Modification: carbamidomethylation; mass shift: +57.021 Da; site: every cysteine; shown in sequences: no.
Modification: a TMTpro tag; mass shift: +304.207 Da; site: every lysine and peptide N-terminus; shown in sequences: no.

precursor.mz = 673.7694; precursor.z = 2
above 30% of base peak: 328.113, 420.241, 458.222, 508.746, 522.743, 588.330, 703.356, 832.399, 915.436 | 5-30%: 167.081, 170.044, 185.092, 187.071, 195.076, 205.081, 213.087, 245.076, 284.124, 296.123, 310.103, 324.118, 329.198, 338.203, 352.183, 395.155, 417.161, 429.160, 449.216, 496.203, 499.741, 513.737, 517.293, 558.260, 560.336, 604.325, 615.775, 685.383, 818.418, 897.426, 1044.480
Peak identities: {"y2": 205.081, "b1": 420.241, "b2": 517.293, "b3": 588.330, "b4": 703.356, "b5": 832.399, "y2-18": 187.071, "y4-98": 417.161, "b6-98": 915.436, "b7-98": 1044.480, "a3": 560.336, "internal DE": 245.076, "internal PAD": 284.124}
Sequences that fit:
1. DPADET[Phospho]EAD (almost certain)
Molecular formula: C45[13C]7H81N10[15N]2O27P
Explained intensity: 55%
Backbone bonds with an ion: 6 of 8
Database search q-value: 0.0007
Organism: Homo sapiens
Neutral mass: 1345.524 Da
Order not fixed by the main ion series: T6-E7, A8-D9

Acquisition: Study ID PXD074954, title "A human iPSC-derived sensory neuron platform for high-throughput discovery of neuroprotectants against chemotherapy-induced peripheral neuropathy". Derived from Homo sapiens. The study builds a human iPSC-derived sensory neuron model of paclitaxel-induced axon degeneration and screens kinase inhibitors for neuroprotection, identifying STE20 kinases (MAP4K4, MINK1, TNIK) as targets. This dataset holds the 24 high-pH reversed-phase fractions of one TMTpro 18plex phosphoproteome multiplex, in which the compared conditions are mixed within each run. Conditions of this sample: run type: fraction series; extract: Fe-NTA phosphopeptide enrichment; fraction: 6. Proteins were subjected to digestion with trypsin. These are HCD spectra acquired on Orbitrap Ascend.